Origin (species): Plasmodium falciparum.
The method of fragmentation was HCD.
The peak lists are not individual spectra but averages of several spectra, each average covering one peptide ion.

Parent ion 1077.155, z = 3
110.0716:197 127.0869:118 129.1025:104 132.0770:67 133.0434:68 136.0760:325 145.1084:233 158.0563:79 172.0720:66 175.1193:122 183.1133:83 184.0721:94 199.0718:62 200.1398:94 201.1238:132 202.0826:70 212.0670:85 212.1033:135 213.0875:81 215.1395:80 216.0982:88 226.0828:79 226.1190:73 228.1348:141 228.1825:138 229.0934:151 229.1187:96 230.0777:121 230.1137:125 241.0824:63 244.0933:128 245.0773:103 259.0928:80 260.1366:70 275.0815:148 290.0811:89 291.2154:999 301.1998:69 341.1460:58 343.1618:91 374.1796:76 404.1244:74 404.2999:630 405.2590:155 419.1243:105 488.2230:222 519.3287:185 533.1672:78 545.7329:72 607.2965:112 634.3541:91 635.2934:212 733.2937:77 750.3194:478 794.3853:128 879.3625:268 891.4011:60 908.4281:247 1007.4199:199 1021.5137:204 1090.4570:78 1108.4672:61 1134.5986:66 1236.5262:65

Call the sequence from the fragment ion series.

The precursor has m/z 1077.155 and charge 3+, which gives a neutral mass of 3228.443 Da.

Take water plus a proton (19.018) as the start and read the y series from the C-terminus:
y1 291.2154: +272.1976 = K(+144.10)
y2 404.2999: +113.0845 = L/I
y3 519.3287: +115.0288 = D
y4 634.3541: +115.0254 = D
y 794.3853: +160.0312 = possibly C + G
y 908.4281: +114.0428 = N
y 1021.5137: +113.0856 = L/I
y 1134.5986: +113.0849 = L/I
From the last y ion to the whole peptide (MH+): 2094.85 = an unassigned stretch

b series from the N-terminal end, starting value H+ (1.007):
b1 260.1366: +259.1293 = D with the terminal +144.10
b2 374.1796: +114.0430 = N
b3 488.2230: +114.0434 = N
b4 635.2934: +147.0704 = F
b5 750.3194: +115.0260 = D
b6 879.3625: +129.0431 = E
b7 1007.4199: +128.0574 = Q
b8 1108.4672: +101.0473 = T
b9 1236.5262: +128.0590 = Q

Joining the ladders at b 1236.5262 and y 1134.5986: 859.33 = an unassigned stretch

Sequence with mass gaps: (itraq4)-DNNFDEQTQ[gap 859.33]LLN[gap 160.0312]DDLK(itraq4). Any L could be I.

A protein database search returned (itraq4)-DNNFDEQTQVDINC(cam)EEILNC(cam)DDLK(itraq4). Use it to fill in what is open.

Gap 859.33 -> VDINC(cam)EE (859.338)
Gap 160.0312 -> C(cam) (160.031)
Total: 3228.443 Da calculated, 3228.443 Da from the precursor.

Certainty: 0.99
Peak identities: 133.0434 = Imm-C(cam), 145.1084 = tag ion, 200.1398 = QV-CO internal, 201.1238 = DI-CO internal, 212.1033 = QT-H2O internal, 228.1348 = QV internal, 229.0934 = NN internal, 229.1187 = DI internal, 230.1137 = QT internal, 241.0824 = EE-H2O internal, 245.0773 = DE internal, 259.0928 = EE internal, 260.1366 = b_1, 275.0815 = NC(cam) internal, 290.0811 = C(cam)E internal, 291.2154 = y_1, 343.1618 = QVD internal, 374.1796 = b_2, 404.1244 = NC(cam)E internal, 404.2999 = y_2, 419.1243 = C(cam)EE internal, 488.2230 = b_3, 519.3287 = y_3, 533.1672 = NC(cam)EE internal, 607.2965 = a_4, 634.3541 = y_4, 635.2934 = b_4, 733.2937 = b_5-NH3, 750.3194 = b_5, 794.3853 = y_5, 879.3625 = b_6, 891.4011 = y_6-NH3, 908.4281 = y_6, 1007.4199 = b_7, 1021.5137 = y_7, 1090.4570 = b_8-H2O, 1108.4672 = b_8, 1134.5986 = y_8, 1236.5262 = b_9